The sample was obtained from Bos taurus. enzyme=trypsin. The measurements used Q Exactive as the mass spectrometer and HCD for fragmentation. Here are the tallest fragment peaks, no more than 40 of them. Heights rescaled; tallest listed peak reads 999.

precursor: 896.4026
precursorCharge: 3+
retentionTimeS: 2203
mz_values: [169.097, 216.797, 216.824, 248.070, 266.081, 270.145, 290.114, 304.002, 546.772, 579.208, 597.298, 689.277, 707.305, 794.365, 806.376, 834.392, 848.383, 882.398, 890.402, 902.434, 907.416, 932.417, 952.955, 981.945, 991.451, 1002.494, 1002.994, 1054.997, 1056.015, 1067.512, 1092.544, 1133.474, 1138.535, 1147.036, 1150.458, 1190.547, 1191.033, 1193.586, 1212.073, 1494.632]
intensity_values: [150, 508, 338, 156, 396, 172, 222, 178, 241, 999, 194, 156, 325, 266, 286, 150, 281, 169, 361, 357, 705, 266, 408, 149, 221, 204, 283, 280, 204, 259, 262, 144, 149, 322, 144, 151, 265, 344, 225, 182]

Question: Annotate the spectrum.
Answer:
| m/z | ion |
|---|---|
| 248.070 | y2-H2O |
| 266.081 | y2 |
| 290.114 | b3-H2O |
| 546.772 | y9^2+ |
| 579.208 | y5 |
| 597.298 | y10^2+ |
| 689.277 | b13-H2O^2+ |
| 707.305 | y6 |
| 806.376 | y7 |
| 848.383 | y22^3+ |
| 890.402 | p-H2O^3+ |
| 902.434 | y16^2+ |
| 907.416 | y8 |
| 932.417 | b17-H2O^2+ |
| 952.955 | y17^2+ |
| 981.945 | b18-H2O^2+ |
| 1002.494 | y18^2+ |
| 1002.994 | y18^2+ 13C |
| 1054.997 | b19^2+ |
| 1092.544 | y9 |
| 1138.535 | b21-NH3^2+ |
| 1147.036 | b21^2+ |
| 1150.458 | b10 |
| 1190.547 | y21^2+ |
| 1193.586 | y10 |
| 1494.632 | b14 |

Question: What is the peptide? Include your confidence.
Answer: GSYSC(+57.02)EVTHEGSTVTK(+57.02)TVKPSEC(+57.02)S
Estimated probability: 90%